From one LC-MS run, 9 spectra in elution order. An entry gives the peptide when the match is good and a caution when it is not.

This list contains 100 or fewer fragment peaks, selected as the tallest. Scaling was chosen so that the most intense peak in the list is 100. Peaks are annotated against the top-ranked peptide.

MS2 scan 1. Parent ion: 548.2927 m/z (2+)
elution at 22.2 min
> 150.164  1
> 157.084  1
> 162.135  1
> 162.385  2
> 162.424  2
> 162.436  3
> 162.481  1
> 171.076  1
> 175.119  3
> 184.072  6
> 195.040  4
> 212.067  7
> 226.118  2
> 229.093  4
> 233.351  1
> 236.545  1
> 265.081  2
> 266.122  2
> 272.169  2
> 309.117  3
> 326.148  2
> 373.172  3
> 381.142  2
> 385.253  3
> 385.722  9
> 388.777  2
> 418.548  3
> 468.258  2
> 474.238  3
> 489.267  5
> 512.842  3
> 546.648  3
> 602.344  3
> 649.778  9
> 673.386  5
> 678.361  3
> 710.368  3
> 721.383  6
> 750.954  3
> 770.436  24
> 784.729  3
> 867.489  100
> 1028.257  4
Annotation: 489.27 y4, 602.34 y5, 673.39 y6, 770.44 y7, 385.72 y7(2+), 867.49 y8, 229.09 b2, 326.15 b3, 373.17 y3-17, 212.07 b2-17, 309.12 b3-17
Possible sequences: {"NNPPAIVQDK": "99%"}

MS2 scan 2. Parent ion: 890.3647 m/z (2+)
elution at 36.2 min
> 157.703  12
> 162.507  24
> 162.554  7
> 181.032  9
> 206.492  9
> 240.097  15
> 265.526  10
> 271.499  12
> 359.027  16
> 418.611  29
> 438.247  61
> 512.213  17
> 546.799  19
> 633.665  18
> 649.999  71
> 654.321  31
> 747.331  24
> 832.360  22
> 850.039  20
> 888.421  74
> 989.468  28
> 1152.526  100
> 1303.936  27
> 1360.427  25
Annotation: 438.25 y4, 654.32 y6, 888.42 y8, 989.47 y9, 1152.53 y10, 747.33 y14-98(2+)
Possible sequences: {"STSS[Phospho]GQYTSFSEPHGK": "40%", "STS[Phospho]SGQYTSFSEPHGK": "35%", "S[Phospho]TSSGQYTSFSEPHGK": "10%"}

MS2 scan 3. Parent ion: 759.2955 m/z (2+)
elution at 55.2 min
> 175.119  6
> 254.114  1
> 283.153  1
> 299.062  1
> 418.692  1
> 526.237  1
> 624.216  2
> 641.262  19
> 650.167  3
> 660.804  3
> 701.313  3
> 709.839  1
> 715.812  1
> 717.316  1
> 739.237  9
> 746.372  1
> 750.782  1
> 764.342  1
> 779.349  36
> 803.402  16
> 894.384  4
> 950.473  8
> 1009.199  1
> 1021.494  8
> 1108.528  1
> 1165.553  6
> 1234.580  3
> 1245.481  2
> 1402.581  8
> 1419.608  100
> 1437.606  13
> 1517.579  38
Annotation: 175.12 y1, 779.35 y6, 894.38 y7, 624.22 b5, 739.24 b6, 283.15 b3-98, 526.24 b5-98, 641.26 b6-98, 1245.48 b11-98, 750.78 prec-17(2+), 1517.58 prec
Possible sequences: {"RGS[Phospho]QDDPFNMDR": "90%"}

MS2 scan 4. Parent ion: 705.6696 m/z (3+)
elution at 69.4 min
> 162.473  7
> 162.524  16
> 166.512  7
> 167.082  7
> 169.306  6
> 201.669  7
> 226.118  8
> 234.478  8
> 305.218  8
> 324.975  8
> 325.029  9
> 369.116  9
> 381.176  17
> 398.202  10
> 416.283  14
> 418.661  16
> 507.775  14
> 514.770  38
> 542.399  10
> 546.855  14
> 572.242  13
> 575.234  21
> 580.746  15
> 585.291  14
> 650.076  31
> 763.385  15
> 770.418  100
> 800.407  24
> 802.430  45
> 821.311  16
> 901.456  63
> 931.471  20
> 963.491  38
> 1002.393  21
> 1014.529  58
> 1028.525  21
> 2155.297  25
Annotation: 800.41 y8, 901.46 y9, 507.78 y10(2+), 1002.39 b9, 821.31 b8-18
Possible sequences: {"KS[Phospho]STNPGSYVLTGMHSGLAK": "20%", "KSST[Phospho]NPGSYVLTGMHSGLAK": "15%", "KSS[Phospho]TNPGSYVLTGMHSGLAK": "10%", "KSSTNPGS[Phospho]YVLTGMHSGLAK": "10%"}

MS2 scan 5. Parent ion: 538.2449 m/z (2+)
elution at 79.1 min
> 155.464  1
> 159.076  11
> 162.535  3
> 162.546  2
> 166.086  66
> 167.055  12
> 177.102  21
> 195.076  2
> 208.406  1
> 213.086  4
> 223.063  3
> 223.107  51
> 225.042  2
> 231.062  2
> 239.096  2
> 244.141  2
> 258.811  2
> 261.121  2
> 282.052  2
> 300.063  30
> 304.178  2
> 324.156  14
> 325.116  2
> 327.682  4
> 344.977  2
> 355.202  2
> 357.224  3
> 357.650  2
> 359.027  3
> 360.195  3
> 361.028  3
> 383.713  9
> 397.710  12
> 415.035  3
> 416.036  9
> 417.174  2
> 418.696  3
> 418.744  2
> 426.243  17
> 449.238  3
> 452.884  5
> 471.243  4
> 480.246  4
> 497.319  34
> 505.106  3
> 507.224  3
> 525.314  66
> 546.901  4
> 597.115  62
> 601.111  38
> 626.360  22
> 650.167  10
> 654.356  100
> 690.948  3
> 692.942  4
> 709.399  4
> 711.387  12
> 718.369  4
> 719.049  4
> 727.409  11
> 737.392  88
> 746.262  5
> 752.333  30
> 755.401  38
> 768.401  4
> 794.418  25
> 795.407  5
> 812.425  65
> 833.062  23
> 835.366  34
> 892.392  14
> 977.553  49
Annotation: 166.09 y1, 223.11 y2, 324.16 y3, 244.14 b2, 357.22 b3, 752.33 b6, 426.24 b4-98, 525.31 b5-98, 654.36 b6-98, 327.68 b6-98(2+), 755.40 b7-98, 835.37 b7-18, 812.43 b8-98, 892.39 b8-18, 159.08 int(TG)
Possible sequences: {"RSLS[Phospho]VETGF": "99%"}

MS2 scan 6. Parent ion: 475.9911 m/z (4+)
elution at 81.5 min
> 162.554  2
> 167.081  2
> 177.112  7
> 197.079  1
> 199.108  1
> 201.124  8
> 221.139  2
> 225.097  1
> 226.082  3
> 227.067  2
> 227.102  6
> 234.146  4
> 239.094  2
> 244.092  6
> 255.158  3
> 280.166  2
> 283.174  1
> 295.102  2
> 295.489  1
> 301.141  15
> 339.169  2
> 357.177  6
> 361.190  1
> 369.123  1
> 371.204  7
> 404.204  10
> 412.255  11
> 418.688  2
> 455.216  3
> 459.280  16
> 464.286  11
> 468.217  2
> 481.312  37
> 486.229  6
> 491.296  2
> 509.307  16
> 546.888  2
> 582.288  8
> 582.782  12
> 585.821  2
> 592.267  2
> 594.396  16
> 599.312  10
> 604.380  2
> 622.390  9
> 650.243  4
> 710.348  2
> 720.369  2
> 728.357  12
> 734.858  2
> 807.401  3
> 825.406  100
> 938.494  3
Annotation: 234.15 y2, 371.20 y3, 486.23 y4, 599.31 y5, 728.36 y6, 825.41 y7, 938.49 y8, 720.37 b6, 468.22 y4-18, 582.29 y5-17, 710.35 y6-18, 807.40 y7-18, 404.20 y7-18(2+), 582.78 y10-17(2+), 412.26 b4-98, 509.31 b5-98, 255.16 b5-98(2+), 622.39 b6-98, 199.11 int(PE-28), 225.10 int(HS), 227.10 int(PE), 244.09 int(QD), 357.18 int(LQD), 455.22 int(DLPE)
Possible sequences: {"KTLS[Phospho]PLQDLPEIDHSK": "85%", "KT[Phospho]LSPLQDLPEIDHSK": "15%"}

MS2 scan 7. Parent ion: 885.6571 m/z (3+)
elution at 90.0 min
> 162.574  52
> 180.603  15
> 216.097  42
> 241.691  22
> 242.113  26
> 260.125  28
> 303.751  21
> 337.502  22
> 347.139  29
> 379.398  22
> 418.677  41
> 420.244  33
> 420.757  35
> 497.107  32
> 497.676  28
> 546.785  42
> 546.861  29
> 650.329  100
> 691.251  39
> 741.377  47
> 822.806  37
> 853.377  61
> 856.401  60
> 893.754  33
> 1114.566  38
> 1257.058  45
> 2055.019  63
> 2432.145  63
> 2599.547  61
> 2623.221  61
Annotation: 420.24 y4, 741.38 y7, 856.40 y8, 216.10 b2, 347.14 b3
Possible sequences: {"SQMLS[Phospho]SGEEDES[Phospho]ETEDGTYSSVK": "15%", "SQMLSS[Phospho]GEEDES[Phospho]ETEDGTYSSVK": "10%", "SQMLSSGEEDES[Phospho]ET[Phospho]EDGTYSSVK": "10%", "SQMLS[Phospho]S[Phospho]GEEDESETEDGTYSSVK": "10%"}

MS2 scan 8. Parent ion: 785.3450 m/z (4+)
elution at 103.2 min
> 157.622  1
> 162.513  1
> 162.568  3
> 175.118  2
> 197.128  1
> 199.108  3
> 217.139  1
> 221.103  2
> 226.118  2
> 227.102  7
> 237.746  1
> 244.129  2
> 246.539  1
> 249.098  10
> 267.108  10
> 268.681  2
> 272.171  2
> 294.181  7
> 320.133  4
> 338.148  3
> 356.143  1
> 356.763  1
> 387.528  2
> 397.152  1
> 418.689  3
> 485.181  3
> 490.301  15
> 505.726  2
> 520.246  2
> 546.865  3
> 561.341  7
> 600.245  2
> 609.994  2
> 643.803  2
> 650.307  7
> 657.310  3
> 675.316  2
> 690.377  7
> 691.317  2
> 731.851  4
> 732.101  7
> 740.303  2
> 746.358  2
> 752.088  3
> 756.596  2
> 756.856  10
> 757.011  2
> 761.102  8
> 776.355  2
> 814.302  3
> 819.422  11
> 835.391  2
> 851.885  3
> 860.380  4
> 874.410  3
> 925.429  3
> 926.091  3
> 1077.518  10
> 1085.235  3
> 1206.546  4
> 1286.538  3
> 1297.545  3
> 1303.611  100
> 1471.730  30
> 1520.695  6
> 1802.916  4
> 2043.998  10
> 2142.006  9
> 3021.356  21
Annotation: 294.18 y2, 197.13 y3(2+), 490.30 y4, 561.34 y5, 690.38 y6, 819.42 y7, 1077.52 y9, 1206.55 y10, 1303.61 y11, 267.11 b2, 338.15 b3, 226.12 b4(2+), 675.32 b6, 600.25 b10(2+), 643.80 y11-17(2+), 249.10 b2-18, 320.13 b3-18, 520.25 b5-18, 657.31 b6-18, 199.11 int(PE-28), 227.10 int(PE), 244.13 int(DK), 356.14 int(PEE)
Possible sequences: {"EHALSHIS[Phospho]DES[Phospho]LDKIPEEEEEAPVFK": "85%", "EHALS[Phospho]HISDES[Phospho]LDKIPEEEEEAPVFK": "10%"}

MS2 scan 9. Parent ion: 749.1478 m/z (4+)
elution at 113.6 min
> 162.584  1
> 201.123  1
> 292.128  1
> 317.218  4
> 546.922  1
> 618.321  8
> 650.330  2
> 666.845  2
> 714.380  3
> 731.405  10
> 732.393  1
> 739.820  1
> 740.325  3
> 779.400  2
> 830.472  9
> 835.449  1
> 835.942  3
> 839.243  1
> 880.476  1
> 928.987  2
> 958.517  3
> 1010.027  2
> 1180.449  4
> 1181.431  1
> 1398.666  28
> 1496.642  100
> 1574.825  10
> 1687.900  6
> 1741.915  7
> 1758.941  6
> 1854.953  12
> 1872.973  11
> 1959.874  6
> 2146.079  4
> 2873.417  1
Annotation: 618.32 y5, 731.41 y6, 830.47 y7, 958.52 y8, 666.85 b11(2+), 1574.83 b13, 1687.90 b14, 1758.94 b15, 1872.97 b16, 714.38 y6-17, 779.40 b13-17(2+), 835.45 b14-18(2+), 835.94 b14-17(2+), 1741.92 b15-17, 1854.95 b16-18, 2146.08 b18-18
Possible sequences: {"QKHPDKEVEQLIELANYQVLSQQQK": "90%"}

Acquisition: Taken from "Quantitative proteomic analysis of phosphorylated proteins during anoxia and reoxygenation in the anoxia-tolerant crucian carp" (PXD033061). The origin of the sample is Carassius carassius. Protein cleavage by trypsin. Spectrometer: Q Exactive.